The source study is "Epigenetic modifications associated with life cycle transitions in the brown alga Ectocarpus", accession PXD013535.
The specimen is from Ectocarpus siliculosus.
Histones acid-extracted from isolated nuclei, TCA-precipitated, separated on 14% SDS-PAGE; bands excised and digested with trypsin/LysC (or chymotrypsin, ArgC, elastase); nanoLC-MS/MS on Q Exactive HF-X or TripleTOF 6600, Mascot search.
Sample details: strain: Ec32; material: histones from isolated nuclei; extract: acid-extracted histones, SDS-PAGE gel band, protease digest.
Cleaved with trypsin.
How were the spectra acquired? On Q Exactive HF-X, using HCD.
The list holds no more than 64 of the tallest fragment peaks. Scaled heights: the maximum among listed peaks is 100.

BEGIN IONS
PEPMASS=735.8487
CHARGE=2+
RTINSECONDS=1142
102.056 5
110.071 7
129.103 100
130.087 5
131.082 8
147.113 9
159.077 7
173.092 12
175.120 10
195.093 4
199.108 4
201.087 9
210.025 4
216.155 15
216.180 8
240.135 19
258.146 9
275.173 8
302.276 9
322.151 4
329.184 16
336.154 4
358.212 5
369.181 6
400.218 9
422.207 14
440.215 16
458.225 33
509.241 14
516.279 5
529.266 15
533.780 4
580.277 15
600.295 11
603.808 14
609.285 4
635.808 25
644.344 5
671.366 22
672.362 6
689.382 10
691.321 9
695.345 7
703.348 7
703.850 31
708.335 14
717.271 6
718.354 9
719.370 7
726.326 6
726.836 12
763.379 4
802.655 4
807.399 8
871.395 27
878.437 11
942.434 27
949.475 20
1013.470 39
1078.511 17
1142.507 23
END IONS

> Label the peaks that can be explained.
imm. E at 102.06; y1-H2O at 129.10; y1-NH3 at 130.09; internal AS-CO at 131.08; y1 at 147.11; internal AS at 159.08; a2 at 173.09; b2 at 201.09; y2-NH3 at 258.15; y2 at 275.17; b3 at 329.18; y3-CH4SO at 358.21; internal KEAA at 400.22; y3 at 422.21; b4-H2O at 440.22; b4 at 458.23; y4 at 509.24; y5-CH4SO at 516.28; b5 at 529.27; y5 at 580.28; b6 at 600.30; y11-CH4SO^2 at 603.81; y11^2 at 635.81; precursor-CH4SO^2 at 703.85; y6 at 708.34; precursor-H2O^2 at 726.84; y7-CH4SO at 807.40; y7 at 871.40; y8-CH4SO at 878.44; y8 at 942.43; y9-CH4SO at 949.48; y9 at 1013.47; y10-CH4SO at 1078.51; y10 at 1142.51

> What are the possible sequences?
AEKEAAYQASM[Oxidation]QK
Assignment confidence: near certain, 99%
Other possibilities: none found

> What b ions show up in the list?
b2, b3, b4, b5 and b6.

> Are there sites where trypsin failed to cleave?
1 (after K3).